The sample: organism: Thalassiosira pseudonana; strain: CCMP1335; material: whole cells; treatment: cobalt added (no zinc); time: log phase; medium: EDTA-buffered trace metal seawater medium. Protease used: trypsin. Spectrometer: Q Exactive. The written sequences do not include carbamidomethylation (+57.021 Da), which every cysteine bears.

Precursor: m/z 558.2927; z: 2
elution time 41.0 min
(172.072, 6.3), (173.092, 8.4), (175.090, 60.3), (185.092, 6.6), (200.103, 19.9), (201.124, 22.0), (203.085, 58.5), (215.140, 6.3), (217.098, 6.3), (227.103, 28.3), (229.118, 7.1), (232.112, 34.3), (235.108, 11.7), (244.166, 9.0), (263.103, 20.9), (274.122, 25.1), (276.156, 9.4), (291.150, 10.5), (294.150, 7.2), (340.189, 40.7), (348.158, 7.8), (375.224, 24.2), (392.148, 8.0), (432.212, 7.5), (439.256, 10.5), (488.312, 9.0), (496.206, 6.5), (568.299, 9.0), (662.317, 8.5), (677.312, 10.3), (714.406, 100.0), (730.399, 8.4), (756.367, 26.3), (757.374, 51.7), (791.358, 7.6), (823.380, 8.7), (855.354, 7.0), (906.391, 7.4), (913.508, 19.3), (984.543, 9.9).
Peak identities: 175.090: a2, 200.103: AQ internal, 201.124: VE-CO internal, 203.085: b2, 227.103: PE internal, 229.118: VE internal, 274.122: b3, 276.156: y2, 340.189: PEI internal, 375.224: y3, 439.256: PEIV internal, 488.312: y4, 568.299: PEIVE internal, 714.406: y6, 913.508: y8, 984.543: y9
Peptide call: MAAQPEIVEK
Certainty: near certain
Formula: C48H82N12O16S
Monoisotopic mass: 1114.5692 Da
Mass error: +1.4 ppm
Cleavages seen: 7 of 9
Source protein: Uncharacterized protein (THAPSDRAFT_23205, B8C429)
Precursor neutral mass: 1114.571 Da
Order not shown by the fragments: P5-E6, E9-K10